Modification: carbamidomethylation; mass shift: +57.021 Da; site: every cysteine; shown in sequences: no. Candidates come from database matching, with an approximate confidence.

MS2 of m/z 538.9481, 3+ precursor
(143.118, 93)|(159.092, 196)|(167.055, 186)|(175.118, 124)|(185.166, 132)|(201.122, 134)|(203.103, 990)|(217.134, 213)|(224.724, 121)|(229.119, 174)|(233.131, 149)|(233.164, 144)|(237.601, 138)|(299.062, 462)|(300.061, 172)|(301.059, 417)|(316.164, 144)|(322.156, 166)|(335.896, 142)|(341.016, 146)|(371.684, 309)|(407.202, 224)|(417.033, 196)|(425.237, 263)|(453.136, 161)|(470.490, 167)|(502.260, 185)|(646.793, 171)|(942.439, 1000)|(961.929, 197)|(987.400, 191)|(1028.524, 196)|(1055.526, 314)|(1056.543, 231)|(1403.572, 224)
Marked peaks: y2 at 203.103 | b3^2 at 229.119 | b6^2 at 371.684 | b7^2 at 407.202 | b8 at 942.439 | b9 at 1055.526
Shortlist:
1) RHYGLDAELIPFPS (85%)
Chemical formula: C75H111N19O21
Calculated mass: 1613.8202 Da
Error: +1.4 ppm
Bond coverage: 6 of 13
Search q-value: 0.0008
Observed mass: 1613.822 Da
Order not shown by the fragments: R1-Y3, G4-D6, I10-F12, P13-S14

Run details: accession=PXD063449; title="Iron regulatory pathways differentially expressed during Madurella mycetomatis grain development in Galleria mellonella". Sample: Madurella mycetomatis. The peptides result from digestion with trypsin. Fragmentation was carried out by HCD, with Q Exactive as the instrument.